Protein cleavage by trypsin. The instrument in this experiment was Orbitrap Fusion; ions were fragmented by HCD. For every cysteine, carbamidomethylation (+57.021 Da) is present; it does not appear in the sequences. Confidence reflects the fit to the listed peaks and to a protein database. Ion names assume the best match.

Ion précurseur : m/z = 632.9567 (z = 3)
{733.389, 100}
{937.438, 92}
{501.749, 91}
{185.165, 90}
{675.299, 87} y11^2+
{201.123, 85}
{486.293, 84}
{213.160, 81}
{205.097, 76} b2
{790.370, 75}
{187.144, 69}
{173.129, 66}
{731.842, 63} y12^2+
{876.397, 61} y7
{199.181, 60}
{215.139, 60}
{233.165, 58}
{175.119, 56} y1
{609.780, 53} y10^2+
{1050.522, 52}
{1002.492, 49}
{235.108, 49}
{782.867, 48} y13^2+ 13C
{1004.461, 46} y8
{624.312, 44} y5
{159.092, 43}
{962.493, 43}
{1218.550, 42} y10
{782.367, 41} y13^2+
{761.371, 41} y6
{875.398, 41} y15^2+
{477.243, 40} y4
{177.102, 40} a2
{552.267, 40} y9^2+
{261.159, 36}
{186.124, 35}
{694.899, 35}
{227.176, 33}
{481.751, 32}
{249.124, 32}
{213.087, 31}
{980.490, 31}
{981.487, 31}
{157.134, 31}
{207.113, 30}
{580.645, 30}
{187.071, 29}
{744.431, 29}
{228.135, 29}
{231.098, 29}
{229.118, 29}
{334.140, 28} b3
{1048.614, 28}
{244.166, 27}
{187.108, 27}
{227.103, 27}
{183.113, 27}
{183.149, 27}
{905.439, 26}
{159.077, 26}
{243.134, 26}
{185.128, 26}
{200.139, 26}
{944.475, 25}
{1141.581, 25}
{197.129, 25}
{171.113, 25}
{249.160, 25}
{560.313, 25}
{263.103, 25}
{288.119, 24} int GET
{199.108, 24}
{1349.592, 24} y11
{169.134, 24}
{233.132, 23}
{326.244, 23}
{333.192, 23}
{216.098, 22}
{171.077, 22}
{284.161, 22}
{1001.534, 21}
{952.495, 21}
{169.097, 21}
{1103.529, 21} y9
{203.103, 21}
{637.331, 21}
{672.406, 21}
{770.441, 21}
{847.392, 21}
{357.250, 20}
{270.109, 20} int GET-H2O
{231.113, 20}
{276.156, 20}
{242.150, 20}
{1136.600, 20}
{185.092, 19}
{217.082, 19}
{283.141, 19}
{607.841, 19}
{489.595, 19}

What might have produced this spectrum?
FGETLMDVQDHFSTNR
Estimated confidence: 0.99
Could also be: nothing close

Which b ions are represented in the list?
b2 and b3.

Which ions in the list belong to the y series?
y1, y4, y5, y6, y7, y8, y9, y10, y11, y12, y13 and y15.

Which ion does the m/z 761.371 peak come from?
mz=761.371; ion=y6; description=the last 6 residues (HFSTNR), charge 1+